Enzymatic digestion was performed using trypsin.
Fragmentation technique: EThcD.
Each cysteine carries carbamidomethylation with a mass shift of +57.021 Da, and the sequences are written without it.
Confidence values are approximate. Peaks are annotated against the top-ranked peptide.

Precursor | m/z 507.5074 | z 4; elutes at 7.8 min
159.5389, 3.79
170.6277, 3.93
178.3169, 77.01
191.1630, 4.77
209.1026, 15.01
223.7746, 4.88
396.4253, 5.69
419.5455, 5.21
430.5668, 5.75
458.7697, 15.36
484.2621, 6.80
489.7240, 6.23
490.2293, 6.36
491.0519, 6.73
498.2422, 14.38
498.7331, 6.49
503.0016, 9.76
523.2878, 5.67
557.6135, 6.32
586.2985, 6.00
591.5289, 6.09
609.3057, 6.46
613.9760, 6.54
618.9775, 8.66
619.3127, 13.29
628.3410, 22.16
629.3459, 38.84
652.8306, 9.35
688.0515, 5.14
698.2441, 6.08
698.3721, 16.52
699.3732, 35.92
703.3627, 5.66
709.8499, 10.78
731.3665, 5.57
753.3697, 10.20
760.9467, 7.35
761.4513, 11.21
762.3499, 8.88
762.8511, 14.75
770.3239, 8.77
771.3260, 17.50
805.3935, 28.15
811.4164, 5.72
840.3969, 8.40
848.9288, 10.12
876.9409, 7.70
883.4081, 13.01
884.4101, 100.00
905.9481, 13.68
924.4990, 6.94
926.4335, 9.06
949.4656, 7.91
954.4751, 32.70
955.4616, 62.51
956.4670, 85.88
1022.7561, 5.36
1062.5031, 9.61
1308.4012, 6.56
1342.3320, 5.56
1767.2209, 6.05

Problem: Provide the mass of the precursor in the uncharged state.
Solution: A neutral mass of 2026.000 Da follows from (m/z − 1.00728) × 4.

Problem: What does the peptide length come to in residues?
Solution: It has 18 residues.

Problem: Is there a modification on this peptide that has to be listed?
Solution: None.

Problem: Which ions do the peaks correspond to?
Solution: 618.9775 y16+++, 811.4164 z7, 484.2621 z8++ +R, 652.8306 z11++ +HAE, 709.8499 z12++ +N, 753.3697 z13++ +S, 523.2878 c5, 609.3057 c11++, 848.9288 c15++, 905.9481 c16++ +N, 949.4656 c17++ +S, 954.4751 y17-H2O++, 503.0016 p-H2O++++, 619.3127 y16+++ isotope

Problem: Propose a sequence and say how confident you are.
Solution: TASVFSNHAERDKHVNSK
ID confidence: confident, 99%

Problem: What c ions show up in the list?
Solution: c5, c11, c15, c16 and c17.

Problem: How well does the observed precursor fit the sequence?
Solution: The calculated m/z comes out at 507.5068, for an error of +1.2 ppm.

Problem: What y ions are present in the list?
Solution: y16.